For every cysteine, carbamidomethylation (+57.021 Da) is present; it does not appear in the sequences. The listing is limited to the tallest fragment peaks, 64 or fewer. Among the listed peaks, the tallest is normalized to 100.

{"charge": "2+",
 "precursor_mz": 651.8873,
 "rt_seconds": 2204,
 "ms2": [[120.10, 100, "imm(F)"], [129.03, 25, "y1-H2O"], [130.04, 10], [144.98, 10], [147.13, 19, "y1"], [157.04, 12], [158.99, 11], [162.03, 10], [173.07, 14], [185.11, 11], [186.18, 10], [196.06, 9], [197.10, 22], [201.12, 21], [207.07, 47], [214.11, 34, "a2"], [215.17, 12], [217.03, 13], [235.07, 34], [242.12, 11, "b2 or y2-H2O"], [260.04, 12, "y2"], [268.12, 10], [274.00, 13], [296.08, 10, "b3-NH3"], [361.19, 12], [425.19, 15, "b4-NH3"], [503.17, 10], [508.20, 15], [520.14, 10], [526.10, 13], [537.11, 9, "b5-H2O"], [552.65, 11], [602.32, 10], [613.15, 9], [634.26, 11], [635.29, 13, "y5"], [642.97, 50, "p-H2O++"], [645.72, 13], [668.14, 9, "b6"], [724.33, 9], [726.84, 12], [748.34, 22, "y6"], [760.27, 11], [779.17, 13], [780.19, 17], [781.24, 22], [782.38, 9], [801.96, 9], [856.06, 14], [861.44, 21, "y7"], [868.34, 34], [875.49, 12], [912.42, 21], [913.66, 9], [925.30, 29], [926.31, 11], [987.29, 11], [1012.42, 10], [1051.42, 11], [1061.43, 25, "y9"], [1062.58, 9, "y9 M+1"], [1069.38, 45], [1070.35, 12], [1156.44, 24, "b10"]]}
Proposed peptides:
1. QLAEILEFVLK, 0.99
Modifications: none
Calculated monoisotopic mass: 1301.7595 Da
Precursor neutral mass: 1301.760 Da

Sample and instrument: Species listed for the study: Drosophila melanogaster and Homo sapiens. Conditions of this sample: strain: S2. The peptides result from digestion with trypsin. Instrument for these spectra: Orbitrap Fusion. Low-resolution MS/MS; allow 0.5 m/z on fragment masses.